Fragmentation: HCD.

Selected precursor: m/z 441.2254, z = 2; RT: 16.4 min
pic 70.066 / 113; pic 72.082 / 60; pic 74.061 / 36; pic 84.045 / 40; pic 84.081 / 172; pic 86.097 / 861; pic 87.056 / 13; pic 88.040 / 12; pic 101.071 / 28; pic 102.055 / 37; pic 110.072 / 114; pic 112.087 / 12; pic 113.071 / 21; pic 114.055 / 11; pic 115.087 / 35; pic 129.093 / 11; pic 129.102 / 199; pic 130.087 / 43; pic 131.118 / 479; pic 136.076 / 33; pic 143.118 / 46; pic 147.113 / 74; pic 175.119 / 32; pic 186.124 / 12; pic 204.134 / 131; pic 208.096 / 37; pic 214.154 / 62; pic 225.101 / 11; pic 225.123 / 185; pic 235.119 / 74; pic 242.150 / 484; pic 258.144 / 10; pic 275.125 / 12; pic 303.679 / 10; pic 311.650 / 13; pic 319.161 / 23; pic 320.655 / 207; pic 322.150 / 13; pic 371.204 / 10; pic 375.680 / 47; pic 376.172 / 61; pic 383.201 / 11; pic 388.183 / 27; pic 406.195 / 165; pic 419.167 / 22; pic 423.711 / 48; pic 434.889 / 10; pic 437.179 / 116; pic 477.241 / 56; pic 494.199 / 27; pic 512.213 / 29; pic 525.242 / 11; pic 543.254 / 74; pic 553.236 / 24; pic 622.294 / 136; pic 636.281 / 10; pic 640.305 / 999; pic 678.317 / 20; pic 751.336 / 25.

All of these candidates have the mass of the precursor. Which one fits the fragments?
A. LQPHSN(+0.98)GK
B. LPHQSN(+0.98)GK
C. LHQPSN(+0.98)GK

A; LQPHSN(+0.98)GK. Matched ions (b and y): 9 for A, 5 for B and 5 for C.

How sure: 90%
Ion assignments:
- y1, 147.113
- y2, 204.134
- y3, 319.161
- y4, 406.195
- y5, 543.254
- y6, 640.305
- y6++, 320.655
- b2, 242.150
- b6, 678.317
- y1-H2O, 129.102
- y1-NH3, 130.087
- y2-H2O, 186.124
- y4-H2O, 388.183
- y5-H2O, 525.242
- y6-H2O, 622.294
- y6-H2O++, 311.650
- y7-NH3, 751.336
- y7-H2O++, 375.680
- y7-NH3++, 376.172
- b2-NH3, 225.123
- a2, 214.154
- int(PH), 235.119
- int(PHS), 322.150
- int(PHSN(+0.98)), 437.179
- int(PHSN(+0.98)G), 494.199
- immonium P, 70.066
- immonium Q-NH3, 84.045
- immonium K-NH3, 84.081
- immonium L/I, 86.097
- immonium Q, 101.071
- immonium H, 110.072